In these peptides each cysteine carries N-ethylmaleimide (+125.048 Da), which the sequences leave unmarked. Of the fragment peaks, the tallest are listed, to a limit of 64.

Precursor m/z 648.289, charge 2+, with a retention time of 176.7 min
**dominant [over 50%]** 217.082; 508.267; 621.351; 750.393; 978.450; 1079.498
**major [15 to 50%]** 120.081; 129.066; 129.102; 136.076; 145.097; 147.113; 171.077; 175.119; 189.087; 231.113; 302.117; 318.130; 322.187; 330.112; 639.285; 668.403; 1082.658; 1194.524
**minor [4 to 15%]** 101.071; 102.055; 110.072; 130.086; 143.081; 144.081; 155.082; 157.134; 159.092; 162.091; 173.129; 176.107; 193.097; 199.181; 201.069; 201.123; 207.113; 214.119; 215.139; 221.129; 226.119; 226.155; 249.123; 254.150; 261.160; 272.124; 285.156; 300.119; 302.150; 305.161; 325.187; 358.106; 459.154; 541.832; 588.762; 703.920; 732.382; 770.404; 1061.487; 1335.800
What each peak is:
- 175.119: y1
- 322.187: y2
- 508.267: y3
- 621.351: y4
- 750.393: y5
- 978.450: y6
- 1079.498: y7
- 1194.524: y8
- 217.082: b2
- 318.130: b3
- 305.161: y2-17
- 732.382: y5-18
- 1061.487: y7-18
- 588.762: y8-18(2+)
- 300.119: b3-18
- 189.087: a2
- 639.285: parent-18(2+)
- 302.117: int. TC-28
- 330.112: int. TC
- 358.106: int. CE
- 459.154: int. TCE
- 102.055: immonium E
- 120.081: immonium F
- 159.092: immonium W
Ranked matches:
1) TDTCELWFR: 99%
Modified residues: only the fixed ones
Explained intensity: 61%
Bond coverage: 8 of 8
Order not shown by the fragments: none

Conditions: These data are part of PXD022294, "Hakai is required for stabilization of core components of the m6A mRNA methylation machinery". Organism: Drosophila melanogaster. Sample details: strain: S2R+; material: cells; genotype: control knockdown (lacZ dsRNA). Proteolysis: trypsin. Fragment spectra were generated by HCD and measured on Q Exactive Plus.